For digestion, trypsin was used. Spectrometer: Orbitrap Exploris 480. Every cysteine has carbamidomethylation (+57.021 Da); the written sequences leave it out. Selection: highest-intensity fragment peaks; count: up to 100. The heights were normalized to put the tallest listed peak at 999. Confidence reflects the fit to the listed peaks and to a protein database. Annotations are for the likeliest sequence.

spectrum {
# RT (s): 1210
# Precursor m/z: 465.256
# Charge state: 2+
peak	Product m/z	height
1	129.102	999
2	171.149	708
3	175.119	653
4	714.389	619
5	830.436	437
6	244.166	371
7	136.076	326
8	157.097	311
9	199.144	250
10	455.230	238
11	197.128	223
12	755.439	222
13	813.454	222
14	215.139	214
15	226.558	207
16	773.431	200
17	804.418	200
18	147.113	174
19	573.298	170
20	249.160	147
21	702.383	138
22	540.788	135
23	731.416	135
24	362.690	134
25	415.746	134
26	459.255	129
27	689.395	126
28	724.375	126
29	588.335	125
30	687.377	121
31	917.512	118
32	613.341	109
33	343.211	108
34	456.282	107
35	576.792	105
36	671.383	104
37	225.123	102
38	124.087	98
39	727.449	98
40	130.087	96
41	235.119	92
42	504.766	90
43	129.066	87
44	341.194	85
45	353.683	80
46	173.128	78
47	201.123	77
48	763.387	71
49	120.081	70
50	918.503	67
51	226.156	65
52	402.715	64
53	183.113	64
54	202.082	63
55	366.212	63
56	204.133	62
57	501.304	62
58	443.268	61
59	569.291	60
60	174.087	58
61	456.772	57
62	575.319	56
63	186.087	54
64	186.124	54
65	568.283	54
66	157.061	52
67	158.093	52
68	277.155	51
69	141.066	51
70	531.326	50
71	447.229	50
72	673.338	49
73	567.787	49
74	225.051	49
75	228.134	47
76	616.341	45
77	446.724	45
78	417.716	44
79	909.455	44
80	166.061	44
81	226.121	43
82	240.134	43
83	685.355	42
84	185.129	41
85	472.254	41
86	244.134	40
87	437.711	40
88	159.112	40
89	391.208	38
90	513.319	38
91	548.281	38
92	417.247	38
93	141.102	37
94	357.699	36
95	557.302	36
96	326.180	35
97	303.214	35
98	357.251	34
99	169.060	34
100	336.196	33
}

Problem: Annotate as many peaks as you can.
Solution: 147.11 y1+; 244.17 y2+; 357.25 y3+; 501.30 y5+; 588.34 y6+; 702.38 y7+; 830.44 y9+; 157.10 b2+; 228.13 b3+; 130.09 y1-NH3+; 226.16 y2-H2O+; 685.36 y7-NH3+; 129.10 a2+

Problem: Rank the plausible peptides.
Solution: VGANSGSLPK
Conf.: 0.99

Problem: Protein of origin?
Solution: 4-hydroxy-3-methylbut-2-en-1-yl diphosphate synthase (flavodoxin) (ispG, H9UCY4), residues 137 to 146.

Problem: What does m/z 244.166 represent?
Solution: For m/z 244.166, the assignment is y2+: the last 2 residues (PK), charge 1+.

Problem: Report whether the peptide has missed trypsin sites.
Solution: Count: 0.

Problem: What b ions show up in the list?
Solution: b2 and b3.